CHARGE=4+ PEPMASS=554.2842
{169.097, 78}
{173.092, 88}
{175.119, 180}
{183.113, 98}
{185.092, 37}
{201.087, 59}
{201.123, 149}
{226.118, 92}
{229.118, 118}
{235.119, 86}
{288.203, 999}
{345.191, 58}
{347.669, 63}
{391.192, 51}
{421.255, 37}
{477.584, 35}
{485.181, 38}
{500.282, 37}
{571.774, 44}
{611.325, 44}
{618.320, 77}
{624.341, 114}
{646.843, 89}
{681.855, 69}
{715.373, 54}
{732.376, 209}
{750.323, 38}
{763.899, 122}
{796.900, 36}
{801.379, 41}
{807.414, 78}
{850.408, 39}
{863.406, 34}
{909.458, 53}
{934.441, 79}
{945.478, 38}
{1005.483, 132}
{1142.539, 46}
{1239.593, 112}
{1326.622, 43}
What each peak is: {"y1": 175.119, "y2": 288.203, "y4": 500.282, "y10^2": 611.325, "y11^2": 646.843, "y12^2": 715.373, "y13^2": 763.899, "y14^2": 807.414, "y16^2": 909.458, "b2": 229.118, "a2": 201.123, "int(PA)": 169.097, "int(SP)": 185.092, "int(PAG)": 226.118, "int(PH)": 235.119}
Best match: IDPAGFSPHAAIYSMRPDIR
ID confidence: 99%
Modified residues: none
Formula: C99H152N28O28S
Calculated mass: 2213.1052 Da
Precursor error: +1.1 ppm
Cleavages seen: 10 of 19
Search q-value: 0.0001
Precursor neutral mass: 2213.108 Da

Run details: The specimen is from Dicentrarchus labrax. Sample conditions: material: liver; time: 85 days of feeding. Digestion was done with trypsin. Note that the instrument was Q Exactive.